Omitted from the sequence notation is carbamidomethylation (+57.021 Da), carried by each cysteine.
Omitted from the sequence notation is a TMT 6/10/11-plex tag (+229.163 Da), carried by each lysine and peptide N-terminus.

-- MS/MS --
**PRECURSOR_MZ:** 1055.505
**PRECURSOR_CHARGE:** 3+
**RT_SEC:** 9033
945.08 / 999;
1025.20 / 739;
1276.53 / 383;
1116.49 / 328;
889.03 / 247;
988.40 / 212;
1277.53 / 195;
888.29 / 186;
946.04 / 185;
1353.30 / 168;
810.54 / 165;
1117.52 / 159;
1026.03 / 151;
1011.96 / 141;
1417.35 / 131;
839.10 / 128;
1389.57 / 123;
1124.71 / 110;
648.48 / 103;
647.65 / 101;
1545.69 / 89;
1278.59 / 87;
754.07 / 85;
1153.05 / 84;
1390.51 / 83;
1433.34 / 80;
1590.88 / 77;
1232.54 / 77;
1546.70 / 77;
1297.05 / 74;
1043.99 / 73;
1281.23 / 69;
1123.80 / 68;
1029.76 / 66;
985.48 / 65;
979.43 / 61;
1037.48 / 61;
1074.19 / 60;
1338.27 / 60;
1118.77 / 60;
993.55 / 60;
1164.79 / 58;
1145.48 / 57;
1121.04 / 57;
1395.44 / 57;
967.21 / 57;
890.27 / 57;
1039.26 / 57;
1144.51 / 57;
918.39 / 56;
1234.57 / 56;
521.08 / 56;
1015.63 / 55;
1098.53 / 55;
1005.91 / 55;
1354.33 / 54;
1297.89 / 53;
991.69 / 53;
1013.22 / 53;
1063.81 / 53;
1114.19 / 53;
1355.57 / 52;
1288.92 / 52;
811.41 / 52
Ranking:
- APDAGGCLHADPDLGVLCPTGCQLQEAL 99%
Theoretical neutral mass: 3163.4939 Da; Explained intensity: 57%; Cleavages seen: 12 of 27; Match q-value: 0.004; Source protein: Fibrinogen beta chain (FGB, P02675); Measured neutral mass: 3163.493 Da; Termini: one end was not made by the enzyme
Peak labels:
918.39 y8
1116.49 y10 +PT
1276.53 y11 +C
1389.57 y12 +L
1545.69 y14 +GV
647.65 b11^2+
754.07 b13^2+ +PD
810.54 b14^2+ +L
839.10 b15^2+ +G
888.29 b16^2+ +V
945.08 b17^2+ +L
1025.20 b18^2+ +C
1153.05 b21^2+ +PTG
1232.54 b22^2+ +C
1353.30 b24^2+ +QL
1417.35 b25^2+ +Q
1098.53 y10-H2O
1117.52 y10 isotope
1277.53 y11 isotope
1390.51 y12 isotope
1546.70 y14 isotope

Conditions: Sample source (organism): Homo sapiens. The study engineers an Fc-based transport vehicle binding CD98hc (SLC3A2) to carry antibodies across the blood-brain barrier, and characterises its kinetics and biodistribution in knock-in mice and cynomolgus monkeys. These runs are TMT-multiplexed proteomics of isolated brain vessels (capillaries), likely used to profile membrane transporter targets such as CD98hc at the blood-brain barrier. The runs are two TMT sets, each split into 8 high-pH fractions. The peptides result from digestion with trypsin. The peptide ions were fragmented by CID; the mass spectrometer was Orbitrap Fusion. Fragment m/z values are accurate only to about 0.5.